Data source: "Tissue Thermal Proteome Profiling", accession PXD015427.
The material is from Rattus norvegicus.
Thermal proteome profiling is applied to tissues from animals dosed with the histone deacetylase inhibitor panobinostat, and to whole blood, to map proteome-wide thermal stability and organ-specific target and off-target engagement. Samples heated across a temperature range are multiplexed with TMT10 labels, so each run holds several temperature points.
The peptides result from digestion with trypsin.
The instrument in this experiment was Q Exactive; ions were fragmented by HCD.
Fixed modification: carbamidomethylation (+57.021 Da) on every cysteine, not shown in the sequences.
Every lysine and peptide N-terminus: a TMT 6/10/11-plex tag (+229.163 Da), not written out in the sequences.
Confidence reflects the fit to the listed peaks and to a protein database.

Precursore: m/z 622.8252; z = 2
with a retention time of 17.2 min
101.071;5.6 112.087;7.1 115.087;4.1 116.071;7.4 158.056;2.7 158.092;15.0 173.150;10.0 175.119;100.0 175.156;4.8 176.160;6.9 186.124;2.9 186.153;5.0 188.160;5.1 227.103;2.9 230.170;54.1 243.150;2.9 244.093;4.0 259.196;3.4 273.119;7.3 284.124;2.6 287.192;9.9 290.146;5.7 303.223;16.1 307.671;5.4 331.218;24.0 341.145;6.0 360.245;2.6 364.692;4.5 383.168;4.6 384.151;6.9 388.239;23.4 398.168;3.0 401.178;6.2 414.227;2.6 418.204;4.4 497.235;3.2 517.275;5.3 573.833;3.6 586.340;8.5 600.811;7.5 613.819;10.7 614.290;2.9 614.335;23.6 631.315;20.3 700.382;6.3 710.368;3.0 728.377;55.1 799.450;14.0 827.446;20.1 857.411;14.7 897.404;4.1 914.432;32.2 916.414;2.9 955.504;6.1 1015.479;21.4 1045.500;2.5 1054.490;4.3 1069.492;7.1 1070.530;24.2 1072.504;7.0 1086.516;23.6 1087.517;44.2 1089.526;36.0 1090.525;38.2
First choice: TGPENVQDR [confident]
Formula: C48[13C]4H86N15[15N]O19 | Theoretical neutral mass: 1243.6360 Da | Precursor error: -0.1 ppm | Bonds covered: 7 of 8 | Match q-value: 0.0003 | From protein: E3 SUMO-protein ligase RanBP2 (Ranbp2, A0A8I5YC36) | Residues: 1394-1402 | Taxon: Rattus norvegicus | Order not fixed by the main ion series: P3-E4
Fragment assignments:
101.071,imm Q
112.087,imm R-NH3
158.092,y1-NH3
175.119,y1
227.103,int(PE)
230.170,whole tag
244.093,int(EN)
273.119,y2-NH3
284.124,int(GPE)
290.146,y2
303.223,a1
331.218,b1
341.145,int(PEN)
360.245,a2
388.239,b2
398.168,int(GPEN)
401.178,y3-NH3
418.204,y3
517.275,y4
586.340,a4
613.819,precursor-H2O(2+)
614.290,y5-NH3
614.335,b4
631.315,y5
700.382,a5
710.368,b5-H2O
728.377,b5
799.450,a6
827.446,b6
857.411,y7
897.404,y8-NH3
914.432,y8
955.504,b7
1070.530,b8